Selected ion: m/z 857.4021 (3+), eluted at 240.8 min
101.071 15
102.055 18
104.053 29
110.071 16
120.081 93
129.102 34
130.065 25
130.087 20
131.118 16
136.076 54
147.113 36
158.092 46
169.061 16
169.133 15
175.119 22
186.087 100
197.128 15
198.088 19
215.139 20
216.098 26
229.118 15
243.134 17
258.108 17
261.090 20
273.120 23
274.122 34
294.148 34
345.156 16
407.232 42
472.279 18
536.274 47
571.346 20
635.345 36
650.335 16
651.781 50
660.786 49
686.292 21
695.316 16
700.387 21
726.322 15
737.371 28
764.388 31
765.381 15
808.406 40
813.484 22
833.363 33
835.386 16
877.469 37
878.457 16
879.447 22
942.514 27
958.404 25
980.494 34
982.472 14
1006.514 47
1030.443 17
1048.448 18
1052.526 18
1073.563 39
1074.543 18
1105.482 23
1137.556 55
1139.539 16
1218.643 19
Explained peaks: 102.055 (immonium E); 104.053 (immonium M); 120.081 (immonium F); 129.102 (y1-H2O+); 130.087 (y1-NH3+); 147.113 (y1+); 158.092 (a2+); 169.061 (b2-NH3+); 186.087 (b2+); 197.128 (internal TL-H2O); 198.088 (internal NT-H2O); 215.139 (internal TL); 216.098 (internal NT); 229.118 (internal EV); 243.134 (internal EL); 261.090 (internal ME); 273.120 (b3+); 294.148 (y2+); 407.232 (y3+); 472.279 (y4-CH4SO+); 536.274 (y4+); 571.346 (y5-CH4SO+); 635.345 (y5+); 651.781 (b12-H2O++); 660.786 (b12++); 686.292 (internal PNKDC(cam)A); 700.387 (y6-CH4SO+); 764.388 (y6+); 877.469 (y7+); 942.514 (y8-CH4SO+); 958.404 (b9+); 1006.514 (y8+); 1105.482 (b10+); 1137.556 (y9+)
What it could be:
- NASPNKDC(cam)AFNTLMELEVELM(ox)K | 99%
Calculated monoisotopic mass: 2569.1862 Da | Precursor mass error: -0.7 ppm | Backbone bonds with an ion: 14 of 21 | Protein: Protein FAM209A (FAM209A, Q5JX71) | Residues: 104-125 | Measured neutral mass: 2569.184 Da | Order taken from the database: N1-A2, P4-A9, N11-T12

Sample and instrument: Biological source: Homo sapiens. Conditions of this sample: material: ejaculated spermatozoa. Digest: trypsin. MS2 fragmentation method: HCD.